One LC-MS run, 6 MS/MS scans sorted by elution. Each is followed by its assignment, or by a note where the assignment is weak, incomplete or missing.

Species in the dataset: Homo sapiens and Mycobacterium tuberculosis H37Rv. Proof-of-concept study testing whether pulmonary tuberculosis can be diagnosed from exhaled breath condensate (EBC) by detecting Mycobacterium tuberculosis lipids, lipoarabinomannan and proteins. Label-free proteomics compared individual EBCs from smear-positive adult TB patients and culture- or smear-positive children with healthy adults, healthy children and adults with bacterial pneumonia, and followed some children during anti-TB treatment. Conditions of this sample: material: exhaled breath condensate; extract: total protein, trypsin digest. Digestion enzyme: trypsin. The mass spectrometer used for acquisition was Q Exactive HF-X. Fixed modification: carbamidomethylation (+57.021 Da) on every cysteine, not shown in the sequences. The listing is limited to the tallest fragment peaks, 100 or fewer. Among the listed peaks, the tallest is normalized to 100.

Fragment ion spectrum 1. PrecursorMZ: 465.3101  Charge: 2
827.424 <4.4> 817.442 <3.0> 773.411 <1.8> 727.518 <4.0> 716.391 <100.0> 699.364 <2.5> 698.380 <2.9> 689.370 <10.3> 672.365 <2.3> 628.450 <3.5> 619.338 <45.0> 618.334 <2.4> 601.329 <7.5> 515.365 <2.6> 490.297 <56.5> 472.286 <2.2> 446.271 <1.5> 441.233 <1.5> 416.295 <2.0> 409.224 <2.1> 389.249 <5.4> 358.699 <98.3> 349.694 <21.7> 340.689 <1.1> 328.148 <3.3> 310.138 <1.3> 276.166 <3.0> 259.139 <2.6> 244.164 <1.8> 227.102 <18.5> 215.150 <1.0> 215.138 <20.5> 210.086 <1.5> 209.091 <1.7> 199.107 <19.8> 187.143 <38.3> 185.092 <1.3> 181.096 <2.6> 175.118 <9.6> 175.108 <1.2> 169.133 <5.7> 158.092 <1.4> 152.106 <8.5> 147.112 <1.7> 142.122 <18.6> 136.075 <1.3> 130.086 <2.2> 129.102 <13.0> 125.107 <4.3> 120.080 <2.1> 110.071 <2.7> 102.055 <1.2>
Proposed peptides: not identified

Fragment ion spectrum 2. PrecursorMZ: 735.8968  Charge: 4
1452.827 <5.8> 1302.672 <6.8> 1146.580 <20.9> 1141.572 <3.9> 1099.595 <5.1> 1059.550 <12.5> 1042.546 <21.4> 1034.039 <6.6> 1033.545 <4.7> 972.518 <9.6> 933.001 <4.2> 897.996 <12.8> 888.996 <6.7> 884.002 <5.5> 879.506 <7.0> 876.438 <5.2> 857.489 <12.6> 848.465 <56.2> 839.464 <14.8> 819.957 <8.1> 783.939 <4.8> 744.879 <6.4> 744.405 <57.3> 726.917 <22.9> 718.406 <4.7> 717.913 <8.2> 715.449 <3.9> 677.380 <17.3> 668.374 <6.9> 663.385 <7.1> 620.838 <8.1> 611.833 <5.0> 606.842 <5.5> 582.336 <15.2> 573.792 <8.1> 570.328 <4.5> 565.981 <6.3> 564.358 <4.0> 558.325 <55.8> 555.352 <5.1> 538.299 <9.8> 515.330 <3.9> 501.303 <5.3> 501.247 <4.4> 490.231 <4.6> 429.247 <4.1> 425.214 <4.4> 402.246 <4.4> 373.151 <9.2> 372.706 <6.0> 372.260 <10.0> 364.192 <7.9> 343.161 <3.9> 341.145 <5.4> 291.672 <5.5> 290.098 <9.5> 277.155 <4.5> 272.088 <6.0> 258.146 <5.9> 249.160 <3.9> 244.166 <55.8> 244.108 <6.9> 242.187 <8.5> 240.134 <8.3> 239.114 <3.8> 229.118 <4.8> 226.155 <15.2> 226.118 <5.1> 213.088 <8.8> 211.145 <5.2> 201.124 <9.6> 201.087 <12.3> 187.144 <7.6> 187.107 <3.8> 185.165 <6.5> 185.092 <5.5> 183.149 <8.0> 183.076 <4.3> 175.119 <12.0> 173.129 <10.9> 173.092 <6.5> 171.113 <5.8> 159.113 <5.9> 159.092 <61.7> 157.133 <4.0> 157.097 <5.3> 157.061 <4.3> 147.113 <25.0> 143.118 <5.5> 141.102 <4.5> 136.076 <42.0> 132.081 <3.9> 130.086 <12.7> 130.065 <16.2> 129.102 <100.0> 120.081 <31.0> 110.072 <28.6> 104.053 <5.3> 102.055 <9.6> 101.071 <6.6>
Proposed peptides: {"EALKLKEGAHYLVWGVSSDLWGEKPK": "99%"}
Modifications: none
Calculated monoisotopic mass: 2939.5545 Da
Error: +1.2 ppm
Share of listed intensity explained: 76%
Protein's organism: Bos taurus
Residues the ladder does not order: E1-A2, L3-L5, K6-Y11
Explained peaks:
129.102 y1-H2O
159.092 Imm-W
744.405 y6
848.465 b15 2+
244.166 y2
558.325 y5
136.076 Imm-Y
110.072 Imm-H
147.113 y1
726.917 b13 2+
1042.546 b19 2+
1146.580 y10
677.380 b12 2+
226.155 y2-H2O
897.996 b16 2+
130.086 y1-NH3
857.489 y7
1059.550 y9
201.087 b2
372.260 y3
201.124 int. DL-CO
972.518 y8
102.055 a1
290.098 int. SSD
373.151 int. WGE
242.187 int. LK
240.134 int. KE-H2O
717.913 b13-H2O 2+
573.792 y10 2+
620.838 b11 2+
819.957 b14 2+
364.192 y6-NH3 2+
244.108 int. WG
668.374 b12-H2O 2+
1302.672 y12
888.996 b16-H2O 2+
1034.039 b19-NH3 2+
173.092 a2
744.879 y13 2+
565.981 b15 3+
272.088 int. SSD-H2O
372.706 y6 2+
258.146 int. KE
159.113 int. VS-CO
1452.827 b13
501.303 y4
157.097 int. GV
555.352 b5
611.833 b11-H2O 2+
229.118 int. DL
718.406 b13-NH3 2+
1033.545 b19-H2O 2+
277.155 int. YL
501.247 int. WGEK
183.076 b2-H2O
933.001 b17-NH3 2+
429.247 y7 2+
249.160 int. YL-CO
187.107 int. VS

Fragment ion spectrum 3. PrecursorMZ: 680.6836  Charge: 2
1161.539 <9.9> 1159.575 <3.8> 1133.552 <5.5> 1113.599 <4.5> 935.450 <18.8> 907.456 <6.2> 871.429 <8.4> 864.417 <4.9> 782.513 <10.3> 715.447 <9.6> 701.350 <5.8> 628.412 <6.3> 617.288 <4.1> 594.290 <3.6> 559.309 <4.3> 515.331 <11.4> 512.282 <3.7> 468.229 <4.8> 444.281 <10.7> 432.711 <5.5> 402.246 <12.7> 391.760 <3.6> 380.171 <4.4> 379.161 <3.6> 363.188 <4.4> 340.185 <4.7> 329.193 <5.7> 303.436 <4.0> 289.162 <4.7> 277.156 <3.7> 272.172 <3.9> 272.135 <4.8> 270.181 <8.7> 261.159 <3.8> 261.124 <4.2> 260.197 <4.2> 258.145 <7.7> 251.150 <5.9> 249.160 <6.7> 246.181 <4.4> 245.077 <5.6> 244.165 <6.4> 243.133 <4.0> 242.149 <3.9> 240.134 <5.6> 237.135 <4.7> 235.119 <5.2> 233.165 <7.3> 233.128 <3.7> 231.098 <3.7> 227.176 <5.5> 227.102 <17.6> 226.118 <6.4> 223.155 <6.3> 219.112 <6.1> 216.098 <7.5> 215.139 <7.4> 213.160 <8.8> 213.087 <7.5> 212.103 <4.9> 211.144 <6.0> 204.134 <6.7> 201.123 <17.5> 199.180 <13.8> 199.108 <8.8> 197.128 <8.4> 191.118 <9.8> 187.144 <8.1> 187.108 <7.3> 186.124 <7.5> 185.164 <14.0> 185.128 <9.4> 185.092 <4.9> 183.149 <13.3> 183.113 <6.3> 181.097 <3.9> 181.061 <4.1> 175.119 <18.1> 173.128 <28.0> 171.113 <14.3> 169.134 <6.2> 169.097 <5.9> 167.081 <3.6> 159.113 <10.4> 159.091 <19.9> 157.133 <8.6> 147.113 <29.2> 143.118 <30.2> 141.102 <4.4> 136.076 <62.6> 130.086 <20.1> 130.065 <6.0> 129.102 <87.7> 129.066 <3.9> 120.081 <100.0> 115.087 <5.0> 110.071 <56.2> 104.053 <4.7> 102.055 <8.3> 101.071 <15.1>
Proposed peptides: no confident match

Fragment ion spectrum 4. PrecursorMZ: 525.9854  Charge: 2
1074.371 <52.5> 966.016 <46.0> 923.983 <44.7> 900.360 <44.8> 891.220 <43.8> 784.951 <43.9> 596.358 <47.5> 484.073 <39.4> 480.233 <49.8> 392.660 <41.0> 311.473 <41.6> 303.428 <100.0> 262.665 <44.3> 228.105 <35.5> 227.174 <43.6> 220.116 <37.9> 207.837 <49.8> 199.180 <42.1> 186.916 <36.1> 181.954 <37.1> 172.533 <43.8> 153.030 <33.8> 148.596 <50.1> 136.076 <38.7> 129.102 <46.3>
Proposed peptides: unassigned

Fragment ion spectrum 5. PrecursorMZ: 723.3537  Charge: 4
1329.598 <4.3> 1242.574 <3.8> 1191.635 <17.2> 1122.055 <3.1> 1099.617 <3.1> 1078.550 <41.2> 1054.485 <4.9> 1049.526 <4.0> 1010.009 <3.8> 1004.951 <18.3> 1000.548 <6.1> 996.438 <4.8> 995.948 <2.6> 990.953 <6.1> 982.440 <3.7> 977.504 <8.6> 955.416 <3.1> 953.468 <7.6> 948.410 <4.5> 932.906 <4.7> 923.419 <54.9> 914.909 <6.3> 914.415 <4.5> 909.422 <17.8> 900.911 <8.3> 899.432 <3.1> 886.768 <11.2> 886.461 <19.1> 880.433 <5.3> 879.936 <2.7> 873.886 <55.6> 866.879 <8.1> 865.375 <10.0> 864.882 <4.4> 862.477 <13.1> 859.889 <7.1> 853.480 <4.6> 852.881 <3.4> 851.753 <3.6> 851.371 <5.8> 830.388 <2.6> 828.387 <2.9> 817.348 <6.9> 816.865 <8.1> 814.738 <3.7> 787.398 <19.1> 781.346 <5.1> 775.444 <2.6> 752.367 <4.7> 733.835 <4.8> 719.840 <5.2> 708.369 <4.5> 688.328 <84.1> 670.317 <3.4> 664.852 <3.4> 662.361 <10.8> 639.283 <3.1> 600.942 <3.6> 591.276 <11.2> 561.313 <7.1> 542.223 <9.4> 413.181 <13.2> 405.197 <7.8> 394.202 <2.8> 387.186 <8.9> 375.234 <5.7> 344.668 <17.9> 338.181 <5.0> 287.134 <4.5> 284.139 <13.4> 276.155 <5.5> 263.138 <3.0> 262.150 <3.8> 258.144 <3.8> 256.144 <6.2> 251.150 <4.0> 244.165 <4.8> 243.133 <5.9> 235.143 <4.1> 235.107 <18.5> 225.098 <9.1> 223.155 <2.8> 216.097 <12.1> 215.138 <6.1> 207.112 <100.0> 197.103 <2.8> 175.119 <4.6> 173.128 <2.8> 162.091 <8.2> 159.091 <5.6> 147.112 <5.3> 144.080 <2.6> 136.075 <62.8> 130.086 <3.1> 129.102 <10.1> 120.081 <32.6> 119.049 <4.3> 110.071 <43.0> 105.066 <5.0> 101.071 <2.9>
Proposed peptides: none found

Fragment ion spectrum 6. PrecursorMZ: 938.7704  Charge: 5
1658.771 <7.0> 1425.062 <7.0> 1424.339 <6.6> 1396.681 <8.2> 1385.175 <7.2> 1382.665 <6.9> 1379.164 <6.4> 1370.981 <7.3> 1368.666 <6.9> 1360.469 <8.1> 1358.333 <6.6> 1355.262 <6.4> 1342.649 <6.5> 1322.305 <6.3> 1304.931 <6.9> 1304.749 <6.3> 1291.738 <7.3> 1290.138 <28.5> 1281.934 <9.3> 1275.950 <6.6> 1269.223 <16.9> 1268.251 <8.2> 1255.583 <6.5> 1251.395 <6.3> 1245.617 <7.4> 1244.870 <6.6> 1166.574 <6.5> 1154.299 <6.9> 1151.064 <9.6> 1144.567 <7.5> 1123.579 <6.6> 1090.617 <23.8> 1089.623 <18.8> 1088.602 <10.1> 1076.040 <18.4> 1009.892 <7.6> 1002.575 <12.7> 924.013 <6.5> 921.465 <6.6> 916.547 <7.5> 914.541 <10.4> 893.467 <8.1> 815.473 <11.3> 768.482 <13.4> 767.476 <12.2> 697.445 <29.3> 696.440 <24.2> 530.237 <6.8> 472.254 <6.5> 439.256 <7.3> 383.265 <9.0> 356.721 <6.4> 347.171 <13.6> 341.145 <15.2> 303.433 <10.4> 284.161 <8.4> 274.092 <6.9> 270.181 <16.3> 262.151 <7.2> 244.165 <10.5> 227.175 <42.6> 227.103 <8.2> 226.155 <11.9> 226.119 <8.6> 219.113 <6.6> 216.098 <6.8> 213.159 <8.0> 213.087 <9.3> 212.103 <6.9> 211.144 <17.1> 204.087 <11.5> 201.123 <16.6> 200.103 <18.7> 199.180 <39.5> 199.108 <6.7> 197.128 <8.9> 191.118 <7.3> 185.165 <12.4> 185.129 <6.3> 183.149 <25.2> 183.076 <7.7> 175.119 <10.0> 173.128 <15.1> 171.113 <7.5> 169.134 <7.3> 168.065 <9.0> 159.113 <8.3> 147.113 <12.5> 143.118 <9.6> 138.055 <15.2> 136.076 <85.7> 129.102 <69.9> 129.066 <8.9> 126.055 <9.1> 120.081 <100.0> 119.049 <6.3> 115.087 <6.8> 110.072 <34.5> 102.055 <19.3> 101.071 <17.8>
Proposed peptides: none found